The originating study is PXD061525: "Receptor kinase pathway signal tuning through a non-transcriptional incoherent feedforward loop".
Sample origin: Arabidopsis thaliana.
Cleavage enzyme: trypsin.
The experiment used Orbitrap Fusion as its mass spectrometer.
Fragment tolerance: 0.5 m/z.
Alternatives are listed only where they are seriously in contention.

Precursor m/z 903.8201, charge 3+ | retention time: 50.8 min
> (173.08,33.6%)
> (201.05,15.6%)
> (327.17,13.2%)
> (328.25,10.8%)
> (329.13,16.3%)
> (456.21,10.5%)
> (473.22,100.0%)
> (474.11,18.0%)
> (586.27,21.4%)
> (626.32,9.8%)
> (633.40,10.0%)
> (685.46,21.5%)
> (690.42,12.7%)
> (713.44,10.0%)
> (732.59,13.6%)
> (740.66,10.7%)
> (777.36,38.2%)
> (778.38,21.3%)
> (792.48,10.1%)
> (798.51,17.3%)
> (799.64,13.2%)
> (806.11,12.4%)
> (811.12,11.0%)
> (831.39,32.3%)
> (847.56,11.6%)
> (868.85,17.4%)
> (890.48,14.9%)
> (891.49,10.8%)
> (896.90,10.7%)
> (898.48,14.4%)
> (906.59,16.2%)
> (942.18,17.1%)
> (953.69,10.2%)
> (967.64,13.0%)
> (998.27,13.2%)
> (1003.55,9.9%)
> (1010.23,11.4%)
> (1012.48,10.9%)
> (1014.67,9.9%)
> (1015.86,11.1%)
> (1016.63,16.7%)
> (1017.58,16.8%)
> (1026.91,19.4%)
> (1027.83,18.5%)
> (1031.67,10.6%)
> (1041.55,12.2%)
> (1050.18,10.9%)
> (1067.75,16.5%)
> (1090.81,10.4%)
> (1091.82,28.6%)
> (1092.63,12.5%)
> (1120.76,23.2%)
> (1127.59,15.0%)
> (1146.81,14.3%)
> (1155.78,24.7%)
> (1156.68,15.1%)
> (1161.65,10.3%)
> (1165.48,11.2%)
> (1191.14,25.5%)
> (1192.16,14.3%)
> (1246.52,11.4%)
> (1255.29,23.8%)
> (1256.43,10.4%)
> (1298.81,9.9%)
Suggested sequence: TVQAQEGLASLRDNVDTLIVIPNDK
Certainty: 99%
Not ruled out: n/a
Modifications: none; Monoisotopic mass: 2708.4345 Da; Precursor mass error: +1.5 ppm; Share of listed intensity explained: 41%; Cleavages seen: 11 of 24; Precursor neutral mass: 2708.438 Da
Fragment assignments: a2 173.08 | b2 201.05 | b3 329.13 | y4-NH3 or y8++ 456.21 | y4 473.22 | y4 isotope 474.11 | y5 586.27 | b13++ or y6 685.46 | y7 798.51 | b9 898.48 | y16++ 906.59 | y17++ 942.18 | y19++ 1026.91 | y20++ 1091.82 | y10 1127.59 | y21++ 1155.78 | y22++ 1191.14 | y23++ 1255.29